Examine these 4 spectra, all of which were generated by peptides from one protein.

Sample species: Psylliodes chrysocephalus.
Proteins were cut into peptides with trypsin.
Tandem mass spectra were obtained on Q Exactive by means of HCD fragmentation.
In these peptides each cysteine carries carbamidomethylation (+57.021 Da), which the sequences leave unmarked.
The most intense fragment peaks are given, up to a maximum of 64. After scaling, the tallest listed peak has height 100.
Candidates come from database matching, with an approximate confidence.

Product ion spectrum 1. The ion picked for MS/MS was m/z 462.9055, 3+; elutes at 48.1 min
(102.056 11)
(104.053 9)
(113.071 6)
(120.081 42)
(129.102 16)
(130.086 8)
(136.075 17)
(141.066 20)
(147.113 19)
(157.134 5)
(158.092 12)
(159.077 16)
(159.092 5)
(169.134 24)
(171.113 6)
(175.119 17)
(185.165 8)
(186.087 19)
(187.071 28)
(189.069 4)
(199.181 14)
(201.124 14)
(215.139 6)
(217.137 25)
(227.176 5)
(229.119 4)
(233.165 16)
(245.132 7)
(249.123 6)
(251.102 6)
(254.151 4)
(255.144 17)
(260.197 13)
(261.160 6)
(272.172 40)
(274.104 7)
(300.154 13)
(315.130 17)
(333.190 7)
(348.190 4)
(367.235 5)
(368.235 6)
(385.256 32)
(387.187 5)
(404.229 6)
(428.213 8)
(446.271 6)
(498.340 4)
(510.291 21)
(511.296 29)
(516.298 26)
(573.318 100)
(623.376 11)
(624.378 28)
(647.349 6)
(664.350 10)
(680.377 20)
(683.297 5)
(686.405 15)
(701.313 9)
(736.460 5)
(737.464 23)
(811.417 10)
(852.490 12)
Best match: NAELSGELGMIPR (99%)
Peak labels: 573.32: y5 | 272.17: y2 | 385.26: y3 | 516.30: y4 | 186.09: b2 | 315.13: b3 | 175.12: y1 | 255.14: y2-17 | 686.41: y6 | 158.09: a2 | 102.06: imm(E) | 104.05: imm(M) | 701.31: b7 | 428.21: b4 | 274.10: SGE internal | 387.19: ELSG internal | 683.30: b7-18
Looks chimeric with: ADLISYLK, charge 2, m/z 461.77; its peaks: 147.11: y1 | 187.07: b2 | 260.20: y2 | 300.15: b3 | 510.29: y4 | 623.38: y5 | 736.46: y6

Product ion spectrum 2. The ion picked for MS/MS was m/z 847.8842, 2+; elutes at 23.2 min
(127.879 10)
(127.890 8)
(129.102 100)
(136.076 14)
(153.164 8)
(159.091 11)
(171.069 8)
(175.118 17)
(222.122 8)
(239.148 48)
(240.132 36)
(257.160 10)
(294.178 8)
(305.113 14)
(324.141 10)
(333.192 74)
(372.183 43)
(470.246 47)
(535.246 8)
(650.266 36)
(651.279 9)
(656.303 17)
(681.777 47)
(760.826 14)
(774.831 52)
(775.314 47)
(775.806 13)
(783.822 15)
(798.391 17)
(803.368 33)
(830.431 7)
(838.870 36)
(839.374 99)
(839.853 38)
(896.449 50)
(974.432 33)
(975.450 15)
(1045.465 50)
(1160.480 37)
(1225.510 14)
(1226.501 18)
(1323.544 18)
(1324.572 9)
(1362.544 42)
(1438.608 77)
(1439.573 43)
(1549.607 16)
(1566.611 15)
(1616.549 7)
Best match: KQDYDAGNFGEHWK (99%)
Peak labels: 839.37: parent-17^2 | 1438.61: y12 | 333.19: y2 | 774.83: b13^2 | 1045.47: y9 | 239.15: b2-18 | 681.78: b12^2 | 775.31: y13-17^2 | 470.25: y3 | 372.18: b3 | 1362.54: b12 | 1160.48: y10 | 650.27: b5 | 240.13: b2-17 | 838.87: parent-18^2 | 974.43: y8 | 803.37: y6 | 1323.54: y11 | 656.30: y5 | 1549.61: y13-17 | 1566.61: y13 | 783.82: y13^2 | 1225.51: b11 | 136.08: imm(Y) | 159.09: imm(W) | 257.16: b2 | 324.14: HW internal | 535.25: b4

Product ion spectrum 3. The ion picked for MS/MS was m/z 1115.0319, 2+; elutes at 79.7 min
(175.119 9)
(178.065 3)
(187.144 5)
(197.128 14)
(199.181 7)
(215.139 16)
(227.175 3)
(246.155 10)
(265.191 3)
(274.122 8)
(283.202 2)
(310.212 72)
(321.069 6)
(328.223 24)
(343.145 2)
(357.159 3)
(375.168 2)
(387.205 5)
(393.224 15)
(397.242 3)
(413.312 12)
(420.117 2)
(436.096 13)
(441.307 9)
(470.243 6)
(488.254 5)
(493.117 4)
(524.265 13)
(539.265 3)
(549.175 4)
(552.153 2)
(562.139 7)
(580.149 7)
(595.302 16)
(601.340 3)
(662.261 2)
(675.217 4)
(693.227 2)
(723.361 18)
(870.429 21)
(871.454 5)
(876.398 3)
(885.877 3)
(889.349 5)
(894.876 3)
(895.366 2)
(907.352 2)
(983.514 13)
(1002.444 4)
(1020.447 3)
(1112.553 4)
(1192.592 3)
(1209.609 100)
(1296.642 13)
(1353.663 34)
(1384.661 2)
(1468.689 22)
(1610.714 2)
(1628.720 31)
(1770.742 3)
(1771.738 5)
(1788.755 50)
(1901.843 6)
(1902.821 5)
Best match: ITLICCDGSPELFQAMFAR (99%)
Peak labels: 1209.61: y10 | 310.21: b3-18 | 1788.76: y15 | 1353.66: y12 | 1628.72: y14 | 328.22: b3 | 1468.69: y13 | 870.43: y7 | 723.36: y6 | 595.30: y5 | 215.14: b2 | 393.22: y3 | 197.13: b2-18 | 524.27: y4 | 983.51: y8 | 1296.64: y11 | 436.10: CCD internal | 413.31: a4 | 246.16: y2 | 441.31: b4 | 175.12: y1 | 274.12: IC internal | 199.18: LI-28 internal | 1901.84: y16 | 321.07: CC internal | 488.25: TLIC internal | 1771.74: y15-17 | 187.14: a2 | 387.21: LIC internal | 1002.44: b9-18 | 493.12: CCDG internal | 1112.55: y9 | 894.88: y15^2 | 1020.45: b9 | 1192.59: y10-17 | 1770.74: y15-18 | 601.34: b5 | 876.40: b7 | 885.88: y15-18^2 | 227.18: LI internal | 420.12: CDGS internal | 1610.71: y14-18

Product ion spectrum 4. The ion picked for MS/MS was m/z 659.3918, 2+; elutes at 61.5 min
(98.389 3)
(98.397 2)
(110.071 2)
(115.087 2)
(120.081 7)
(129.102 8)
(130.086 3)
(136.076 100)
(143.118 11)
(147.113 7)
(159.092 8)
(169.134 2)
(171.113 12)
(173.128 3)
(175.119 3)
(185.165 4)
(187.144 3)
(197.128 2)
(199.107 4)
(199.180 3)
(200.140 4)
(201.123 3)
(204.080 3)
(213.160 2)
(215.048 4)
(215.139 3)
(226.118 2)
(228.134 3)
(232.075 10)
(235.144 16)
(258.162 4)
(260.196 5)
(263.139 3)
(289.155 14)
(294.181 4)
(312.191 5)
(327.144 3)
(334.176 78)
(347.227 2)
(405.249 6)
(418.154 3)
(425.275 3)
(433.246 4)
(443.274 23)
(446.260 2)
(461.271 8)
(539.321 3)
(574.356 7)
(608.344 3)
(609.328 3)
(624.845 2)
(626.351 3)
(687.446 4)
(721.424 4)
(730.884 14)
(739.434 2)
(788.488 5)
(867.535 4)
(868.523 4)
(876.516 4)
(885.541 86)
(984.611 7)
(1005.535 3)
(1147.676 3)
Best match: GLYVPTIINSIK (99%)
Peak labels: 136.08: imm(Y) | 885.54: y8 | 334.18: b3 | 443.27: y8^2 | 235.14: YV-28 internal | 171.11: b2 | 143.12: a2 | 129.10: y1-18 | 461.27: y4 | 147.11: y1 | 984.61: y9 | 574.36: y5 | 405.25: a4 | 260.20: y2 | 312.19: PTI internal | 788.49: y7 | 199.11: PT internal | 294.18: PTI-18 internal | 200.14: IN-28 internal | 433.25: b4 | 687.45: y6 | 867.54: y8-18 | 425.28: PTII internal | 215.14: TI internal | 263.14: YV internal | 626.35: PTIINS internal | 539.32: PTIIN internal | 201.12: SI internal | 173.13: SI-28 internal | 130.09: y1-17 | 1147.68: y10 | 228.13: IN internal | 187.14: TI-28 internal | 347.23: y3 | 169.13: VP-28 internal | 197.13: VP internal

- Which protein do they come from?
  Uncharacterized protein (PSYICH_LOCUS4384, A0A9P0CR35).